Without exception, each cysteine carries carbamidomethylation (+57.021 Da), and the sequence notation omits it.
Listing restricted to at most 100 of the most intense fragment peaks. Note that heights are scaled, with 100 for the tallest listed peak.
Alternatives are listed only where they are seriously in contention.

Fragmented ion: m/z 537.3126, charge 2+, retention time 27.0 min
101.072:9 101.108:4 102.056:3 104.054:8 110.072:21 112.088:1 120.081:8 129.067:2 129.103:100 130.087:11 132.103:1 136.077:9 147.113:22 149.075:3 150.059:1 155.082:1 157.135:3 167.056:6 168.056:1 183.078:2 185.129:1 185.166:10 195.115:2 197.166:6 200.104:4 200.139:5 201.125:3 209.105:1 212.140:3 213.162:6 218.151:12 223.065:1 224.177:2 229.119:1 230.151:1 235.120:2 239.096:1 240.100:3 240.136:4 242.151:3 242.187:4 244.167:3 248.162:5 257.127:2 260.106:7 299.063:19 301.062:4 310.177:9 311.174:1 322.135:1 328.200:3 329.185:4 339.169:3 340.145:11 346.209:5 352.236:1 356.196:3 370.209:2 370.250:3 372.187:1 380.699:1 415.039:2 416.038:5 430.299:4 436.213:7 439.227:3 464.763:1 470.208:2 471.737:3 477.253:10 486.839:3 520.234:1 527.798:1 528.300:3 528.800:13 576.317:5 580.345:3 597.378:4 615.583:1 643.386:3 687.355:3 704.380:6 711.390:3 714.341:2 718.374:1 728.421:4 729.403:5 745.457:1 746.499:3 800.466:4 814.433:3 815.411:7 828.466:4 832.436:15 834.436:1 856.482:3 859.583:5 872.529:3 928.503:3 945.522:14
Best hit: KLQQVMQAK
Probability correct: 0.99
Elemental formula: C46H84N14O13S
Intensity explained: 54%
Bond coverage: 8 of 8
Source protein: Protein polybromo-1 (PBRM1, Q86U86)
Location: 475-483
Peak identities:
| m/z | ion |
|---|---|
| 147.113 | y1 |
| 218.151 | y2 |
| 346.209 | y3 |
| 477.253 | y4 |
| 576.317 | y5 |
| 704.380 | y6 |
| 832.436 | y7 |
| 945.522 | y8 |
| 242.187 | b2 |
| 370.250 | b3 |
| 597.378 | b5 |
| 728.421 | b6 |
| 856.482 | b7 |
| 129.103 | y1-18 |
| 130.087 | y1-17 |
| 200.139 | y2-18 |
| 201.125 | y2-17 |
| 328.200 | y3-18 |
| 329.185 | y3-17 |
| 687.355 | y6-17 |
| 815.411 | y7-17 |
| 928.503 | y8-17 |
| 224.177 | b2-18 |
| 352.236 | b3-18 |
| 580.345 | b5-17 |
| 711.390 | b6-17 |
| 356.196 | b6-17^2+ |
| 101.108 | a1 |
| 528.300 | prec-18^2+ |
| 528.800 | prec-17^2+ |
| 370.209 | int LQQ |
| 101.072 | Q immonium |
| 104.054 | M immonium |

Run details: Species of origin: Homo sapiens. Frag. method: HCD.